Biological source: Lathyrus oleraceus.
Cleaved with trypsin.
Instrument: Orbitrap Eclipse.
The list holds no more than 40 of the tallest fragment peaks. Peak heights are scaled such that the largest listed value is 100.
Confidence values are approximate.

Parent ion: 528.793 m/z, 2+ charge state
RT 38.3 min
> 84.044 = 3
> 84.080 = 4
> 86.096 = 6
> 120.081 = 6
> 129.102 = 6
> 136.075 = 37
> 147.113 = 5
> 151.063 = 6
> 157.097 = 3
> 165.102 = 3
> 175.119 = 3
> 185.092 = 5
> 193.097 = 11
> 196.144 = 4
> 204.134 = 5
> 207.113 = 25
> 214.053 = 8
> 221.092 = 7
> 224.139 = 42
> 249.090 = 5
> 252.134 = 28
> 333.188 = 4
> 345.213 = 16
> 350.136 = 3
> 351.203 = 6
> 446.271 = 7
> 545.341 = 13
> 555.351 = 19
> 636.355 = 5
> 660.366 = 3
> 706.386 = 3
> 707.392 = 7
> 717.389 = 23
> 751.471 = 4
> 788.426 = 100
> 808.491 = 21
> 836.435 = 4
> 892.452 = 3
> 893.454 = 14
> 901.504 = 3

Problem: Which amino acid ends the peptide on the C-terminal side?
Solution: Lysine, symbol K.

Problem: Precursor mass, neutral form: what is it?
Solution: 1055.571 Da; that is (m/z − 1.00728) times 2.

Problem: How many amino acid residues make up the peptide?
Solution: Residue count: 10.

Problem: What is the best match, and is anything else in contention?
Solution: TM(+15.99)GPVPLPTK - very strong, 99%

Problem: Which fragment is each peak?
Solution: 147.113 = y1 +K; 345.213 = y3 +PT; 555.351 = y5 +PL; 751.471 = y7 +PV; 808.491 = y8 +G; 249.090 = b2 +TM(+15.99); 129.102 = y1-H2O; 185.092 = b2-CH4SO; 892.452 = b9-H2O; 84.080 = imm. K-NH3; 86.096 = imm. L/I

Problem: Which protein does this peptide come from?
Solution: Ribosomal 40S subunit protein S10A (KIW84_054756, A0A9D4WV44, Pisum sativum), residues 127 to 136.